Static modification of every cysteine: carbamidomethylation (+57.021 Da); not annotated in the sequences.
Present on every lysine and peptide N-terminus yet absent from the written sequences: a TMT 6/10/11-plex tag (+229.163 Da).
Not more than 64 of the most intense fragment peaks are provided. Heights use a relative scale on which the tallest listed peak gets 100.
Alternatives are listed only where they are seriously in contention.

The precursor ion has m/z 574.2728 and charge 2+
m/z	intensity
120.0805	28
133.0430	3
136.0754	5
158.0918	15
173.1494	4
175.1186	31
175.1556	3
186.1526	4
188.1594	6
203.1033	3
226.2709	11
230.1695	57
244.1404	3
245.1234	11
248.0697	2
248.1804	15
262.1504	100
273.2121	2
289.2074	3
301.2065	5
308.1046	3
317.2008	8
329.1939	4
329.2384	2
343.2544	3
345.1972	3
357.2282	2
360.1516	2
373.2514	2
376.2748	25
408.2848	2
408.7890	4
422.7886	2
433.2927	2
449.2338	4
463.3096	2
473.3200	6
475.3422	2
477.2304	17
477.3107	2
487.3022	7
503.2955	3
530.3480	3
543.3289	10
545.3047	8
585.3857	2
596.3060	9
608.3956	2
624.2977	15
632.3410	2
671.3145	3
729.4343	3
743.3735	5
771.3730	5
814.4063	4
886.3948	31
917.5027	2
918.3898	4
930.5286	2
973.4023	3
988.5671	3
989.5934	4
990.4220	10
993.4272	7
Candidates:
1. SCFFDSR	0.98
Calculated mass: 1146.5331 Da | Error: -1.8 ppm | Matched intensity: 63% | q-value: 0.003 | Protein match: Centromere-associated protein E (CENPE, Q02224) | Position in protein: 2642-2648 | Stretches of unproven order: none
Fragment assignments: 120.0805 (imm(F)); 133.0430 (imm(C(cam))); 158.0918 (y1-NH3); 175.1186 (y1); 230.1695 (intact tag); 244.1404 (y2-H2O); 245.1234 (y2-NH3); 262.1504 (y2); 289.2074 (a1); 308.1046 (internal-CF); 317.2008 (b1); 360.1516 (y3-NH3); 449.2338 (a2); 477.2304 (b2); 596.3060 (a3); 624.2977 (b3); 671.3145 (y5); 743.3735 (a4); 771.3730 (b4); 886.3948 (b5)

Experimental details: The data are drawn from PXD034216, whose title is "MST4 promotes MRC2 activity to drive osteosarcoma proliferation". Source species: Homo sapiens. Cell pellets lysed in SDT buffer, FASP trypsin digestion, TMT 6-plex labelling, high-pH reverse-phase fractionation, nanoLC C18 separation, Orbitrap data-dependent top10 HCD acquisition in positive mode. Experimental condition: strain: SaOS-2; material: osteosarcoma cells; tmt mix: MST4 overexpression and empty vector control, three replicates each. Protein cleavage by trypsin. Acquisition: HCD on Orbitrap Fusion.